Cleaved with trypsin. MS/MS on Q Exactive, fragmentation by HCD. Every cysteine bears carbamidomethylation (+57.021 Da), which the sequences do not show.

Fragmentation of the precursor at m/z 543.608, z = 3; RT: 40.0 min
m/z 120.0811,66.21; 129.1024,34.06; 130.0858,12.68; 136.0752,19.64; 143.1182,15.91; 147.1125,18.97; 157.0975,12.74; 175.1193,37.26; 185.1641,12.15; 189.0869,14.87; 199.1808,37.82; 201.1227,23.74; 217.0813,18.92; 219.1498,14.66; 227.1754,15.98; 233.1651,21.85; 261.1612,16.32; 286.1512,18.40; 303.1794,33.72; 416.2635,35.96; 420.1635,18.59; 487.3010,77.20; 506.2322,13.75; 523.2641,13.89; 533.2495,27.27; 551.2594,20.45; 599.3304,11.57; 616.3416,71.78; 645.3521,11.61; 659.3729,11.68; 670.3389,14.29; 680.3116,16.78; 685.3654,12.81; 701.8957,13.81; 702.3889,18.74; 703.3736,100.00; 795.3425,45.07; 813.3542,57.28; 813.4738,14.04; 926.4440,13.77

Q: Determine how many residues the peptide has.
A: 14 residues long.

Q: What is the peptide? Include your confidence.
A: EGNHLFDISEAIQR
Estimated confidence: almost certain, 99%

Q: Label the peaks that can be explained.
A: y1+ = 175.1193 | y2+ = 303.1794 | y3+ = 416.2635 | y4+ = 487.3010 | y5+ = 616.3416 | y6+ = 703.3736 | b5+ = 551.2594 | b7+ = 813.3542 | b8+ = 926.4440 | y2-NH3+ = 286.1512 | y6-H2O+ = 685.3654 | b4-H2O+ = 420.1635 | b5-H2O+ = 533.2495 | b6-H2O+ = 680.3116 | b7-H2O+ = 795.3425 | a5+ = 523.2641 | internal SE-CO = 189.0869 | internal IS = 201.1227 | internal SE = 217.0813 | internal LF-CO = 233.1651 | internal LF = 261.1612 | imm(F) = 120.0811

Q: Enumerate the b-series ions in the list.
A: b5, b7 and b8.

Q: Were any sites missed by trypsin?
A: The peptide contains none.

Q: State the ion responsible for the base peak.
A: At m/z 703.3736: y6+, corresponding to the last 6 residues (SEAIQR), charge 1+.